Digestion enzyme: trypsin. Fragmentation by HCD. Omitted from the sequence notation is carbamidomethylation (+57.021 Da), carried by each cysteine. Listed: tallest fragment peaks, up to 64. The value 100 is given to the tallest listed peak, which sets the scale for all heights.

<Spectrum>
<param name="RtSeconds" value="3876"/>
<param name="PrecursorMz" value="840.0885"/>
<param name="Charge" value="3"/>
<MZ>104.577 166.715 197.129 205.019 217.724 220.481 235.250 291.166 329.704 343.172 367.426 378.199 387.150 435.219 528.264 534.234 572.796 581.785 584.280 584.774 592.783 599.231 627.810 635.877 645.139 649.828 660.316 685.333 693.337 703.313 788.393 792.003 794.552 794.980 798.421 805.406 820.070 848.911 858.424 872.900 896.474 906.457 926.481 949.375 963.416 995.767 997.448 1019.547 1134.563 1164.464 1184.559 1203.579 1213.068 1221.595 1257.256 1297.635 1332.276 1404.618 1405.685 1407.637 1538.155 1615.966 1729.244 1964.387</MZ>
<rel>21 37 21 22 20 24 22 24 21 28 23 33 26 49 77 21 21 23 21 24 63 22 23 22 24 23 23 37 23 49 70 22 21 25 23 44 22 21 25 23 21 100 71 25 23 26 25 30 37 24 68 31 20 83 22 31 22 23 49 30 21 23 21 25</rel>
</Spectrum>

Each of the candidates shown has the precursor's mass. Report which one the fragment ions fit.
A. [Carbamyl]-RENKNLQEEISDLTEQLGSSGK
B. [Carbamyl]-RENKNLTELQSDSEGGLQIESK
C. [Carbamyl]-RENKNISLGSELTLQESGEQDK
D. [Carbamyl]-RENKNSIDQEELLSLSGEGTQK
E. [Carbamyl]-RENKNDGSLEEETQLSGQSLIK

Option: A; peptide: [Carbamyl]-RENKNLQEEISDLTEQLGSSGK. Matched ions (b and y): 16 for A, 5 for B, 3 for C, 4 for D and 2 for E.

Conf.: 0.99
Matched peaks: y3 (291.166) | b5^2 (343.172) | y4 (378.199) | internal QEE (387.150) | y5 (435.219) | b8^2 (528.264) | b9-NH3^2 (584.280) | b9^2 (592.783) | b5 (685.333) | b6 (798.421) | y8 (805.406) | b14-NH3^2 (848.911) | y9 (906.457) | b7 (926.481) | y10 (1019.547) | y11 (1134.563) | b9 (1184.559) | y12-H2O (1203.579) | y12 (1221.595) | b10 (1297.635)